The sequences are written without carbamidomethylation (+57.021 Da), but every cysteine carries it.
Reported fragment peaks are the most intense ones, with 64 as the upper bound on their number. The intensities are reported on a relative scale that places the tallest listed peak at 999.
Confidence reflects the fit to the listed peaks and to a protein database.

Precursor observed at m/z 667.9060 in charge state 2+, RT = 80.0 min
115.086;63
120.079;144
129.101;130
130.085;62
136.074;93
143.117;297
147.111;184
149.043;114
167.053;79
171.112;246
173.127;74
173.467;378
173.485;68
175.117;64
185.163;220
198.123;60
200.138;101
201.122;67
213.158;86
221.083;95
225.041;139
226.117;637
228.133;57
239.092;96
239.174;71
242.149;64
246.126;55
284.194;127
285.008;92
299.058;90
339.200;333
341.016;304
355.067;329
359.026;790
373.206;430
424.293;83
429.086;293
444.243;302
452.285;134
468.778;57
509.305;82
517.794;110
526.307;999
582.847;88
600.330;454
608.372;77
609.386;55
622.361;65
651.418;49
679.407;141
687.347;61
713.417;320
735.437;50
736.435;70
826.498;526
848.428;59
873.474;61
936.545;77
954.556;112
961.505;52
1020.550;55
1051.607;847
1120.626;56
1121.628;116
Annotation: 526.307 y10^2 | 1051.607 y10 | 226.117 PQ internal | 826.498 y8 | 600.330 y6 | 373.206 y3 | 339.200 LPQ internal | 713.417 y7 | 444.243 y4 | 143.117 a2 | 171.112 b2 | 147.111 y1 | 452.285 LLPQ internal | 129.101 y1-18 | 284.194 b3 | 954.556 y9 | 517.794 y10-17^2 | 582.847 y11^2 | 509.305 b5 | 608.372 PQLIGV internal | 936.545 y9-18 | 242.149 QL internal | 130.085 y1-17 | 198.123 PQ-28 internal | 228.133 GVA internal | 468.778 y9-18^2
Peptide: GLLPQLIGVAPEK 99%
Modified residues: none; Mass error: +0.4 ppm; Matched intensity: 58%; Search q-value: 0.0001; Observed mass: 1333.797 Da

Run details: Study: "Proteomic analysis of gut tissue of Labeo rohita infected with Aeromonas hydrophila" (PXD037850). The sample was sourced from Labeo rohita. Sample details: material: intestine tissue; treatment: vehicle (PBS injection); time: 48 hours post infection. Digested with trypsin. Spectra were acquired by HCD fragmentation; the instrument was Orbitrap Fusion.